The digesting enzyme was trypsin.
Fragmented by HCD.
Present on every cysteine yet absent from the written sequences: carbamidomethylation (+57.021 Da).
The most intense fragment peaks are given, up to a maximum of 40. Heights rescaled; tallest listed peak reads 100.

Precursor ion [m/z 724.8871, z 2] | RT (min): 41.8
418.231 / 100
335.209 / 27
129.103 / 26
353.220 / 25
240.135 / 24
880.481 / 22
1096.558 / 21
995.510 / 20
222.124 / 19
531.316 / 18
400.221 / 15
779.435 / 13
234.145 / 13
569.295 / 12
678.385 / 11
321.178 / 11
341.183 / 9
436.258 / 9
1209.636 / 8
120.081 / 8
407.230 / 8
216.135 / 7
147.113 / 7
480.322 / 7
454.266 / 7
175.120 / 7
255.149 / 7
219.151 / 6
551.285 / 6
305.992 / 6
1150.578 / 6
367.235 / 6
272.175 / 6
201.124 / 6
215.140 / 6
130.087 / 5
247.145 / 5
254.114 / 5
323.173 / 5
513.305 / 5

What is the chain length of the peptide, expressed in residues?
13 residues long.

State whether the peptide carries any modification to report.
Yes. Present: cyclisation to pyroglutamate on the N-terminus.

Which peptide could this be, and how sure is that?
[Gln->pyro-Glu]-QKLTDTTFLPSSK
Confidence: 99%
Other possibilities: none found

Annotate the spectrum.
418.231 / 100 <y(4)>
335.209 / 27 <b(3)-H2O>
129.103 / 26 <y(1)-H2O>
353.220 / 25 <b(3)>
240.135 / 24 <b(2)>
880.481 / 22 <y(8)>
1096.558 / 21 <y(10)>
995.510 / 20 <y(9)>
222.124 / 19 <b(2)-H2O>
531.316 / 18 <y(5)>
400.221 / 15 <y(4)-H2O>
779.435 / 13 <y(7)>
234.145 / 13 <y(2)>
569.295 / 12 <b(5)>
678.385 / 11 <y(6)>
321.178 / 11 <y(3)>
341.183 / 9 <n/a>
436.258 / 9 <b(4)-H2O>
1209.636 / 8 <y(11)>
120.081 / 8 <Imm-F>
407.230 / 8 <n/a>
216.135 / 7 <y(2)-H2O>
147.113 / 7 <y(1)>
480.322 / 7 <n/a>
454.266 / 7 <b(4)>
175.120 / 7 <n/a>
255.149 / 7 <n/a>
219.151 / 6 <n/a>
551.285 / 6 <b(5)-H2O>
305.992 / 6 <n/a>
1150.578 / 6 <n/a>
367.235 / 6 <n/a>
272.175 / 6 <n/a>
201.124 / 6 <n/a>
215.140 / 6 <internal LT>
130.087 / 5 <y(1)-NH3>
247.145 / 5 <n/a>
254.114 / 5 <n/a>
323.173 / 5 <n/a>
513.305 / 5 <y(5)-H2O>

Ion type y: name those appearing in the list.
y1, y2, y3, y4, y5, y6, y7, y8, y9, y10 and y11.

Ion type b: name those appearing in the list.
b2, b3, b4 and b5.